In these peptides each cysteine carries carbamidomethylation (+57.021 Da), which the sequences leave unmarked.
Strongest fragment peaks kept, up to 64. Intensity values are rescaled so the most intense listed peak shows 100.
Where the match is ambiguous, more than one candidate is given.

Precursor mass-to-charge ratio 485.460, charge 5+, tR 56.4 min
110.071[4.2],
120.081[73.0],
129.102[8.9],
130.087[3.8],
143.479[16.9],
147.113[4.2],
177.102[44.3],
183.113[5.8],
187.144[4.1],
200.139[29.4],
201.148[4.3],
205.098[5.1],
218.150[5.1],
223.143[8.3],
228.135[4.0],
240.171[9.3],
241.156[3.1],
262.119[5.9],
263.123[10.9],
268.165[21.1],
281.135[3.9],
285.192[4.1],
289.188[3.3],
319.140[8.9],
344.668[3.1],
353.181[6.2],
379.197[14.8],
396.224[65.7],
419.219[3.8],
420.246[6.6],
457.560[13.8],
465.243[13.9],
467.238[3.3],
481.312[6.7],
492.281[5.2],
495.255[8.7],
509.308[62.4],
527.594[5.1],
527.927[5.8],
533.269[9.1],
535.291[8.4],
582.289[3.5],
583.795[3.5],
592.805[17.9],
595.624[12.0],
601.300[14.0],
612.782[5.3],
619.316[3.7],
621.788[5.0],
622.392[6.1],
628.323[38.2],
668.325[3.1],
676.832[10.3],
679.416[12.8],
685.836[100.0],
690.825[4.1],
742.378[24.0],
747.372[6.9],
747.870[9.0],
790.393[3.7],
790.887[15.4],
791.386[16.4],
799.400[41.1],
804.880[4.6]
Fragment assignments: {"y1": 147.11, "y2": 218.15, "y3": 289.19, "y7^2": 420.25, "y9^2": 535.29, "y10^2": 592.81, "y11^2": 628.32, "y11^3": 419.22, "y12^2": 685.84, "y12^3": 457.56, "y13^2": 742.38, "y13^3": 495.26, "y14^2": 799.40, "y14^3": 533.27, "y15^3": 582.29, "y16^3": 601.30, "b2": 268.17, "b3": 396.22, "b4": 509.31, "b5": 622.39, "b6": 679.42, "y1-H2O": 129.10, "y1-NH3": 130.09, "y2-H2O": 200.14, "y10-H2O^2": 583.80, "y11-H2O^2": 619.32, "y12-H2O^2": 676.83, "y14-H2O^2": 790.39, "y14-NH3^2": 790.89, "b3-NH3": 379.20, "b4-NH3": 492.28, "a2": 240.17, "a4": 481.31, "int GF-CO": 177.10, "int GF": 205.10, "int NI": 228.14, "int FN": 262.12, "int GFN": 319.14, "H immonium": 110.07, "F immonium": 120.08, "y14-NH3^2 13C": 791.39}
Candidate peptides:
  (+26.02)-QLQLLGFNIDADTEKREHAAK: good
Modified residues: an acetaldehyde adduct on the N-terminus; Matched intensity: 83%; Cleavages seen: 15 of 20; From protein: Mitotic chromosome and X-chromosome-associated protein mix-1 (mix-1, Q09591); Species: Caenorhabditis elegans

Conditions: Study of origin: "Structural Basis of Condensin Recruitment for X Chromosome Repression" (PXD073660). Organism of origin: Caenorhabditis elegans. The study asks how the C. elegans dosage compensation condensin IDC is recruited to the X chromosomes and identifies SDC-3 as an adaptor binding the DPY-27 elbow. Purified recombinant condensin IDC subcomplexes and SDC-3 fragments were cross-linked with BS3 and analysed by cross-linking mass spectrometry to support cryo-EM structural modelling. Experimental condition: treatment: BS3 cross-linking; dose: 0.5 mM BS3; extract: in-gel trypsin digest of cross-linked bands. Enzyme used for proteolysis: trypsin. For these measurements the instrument was Orbitrap Ascend.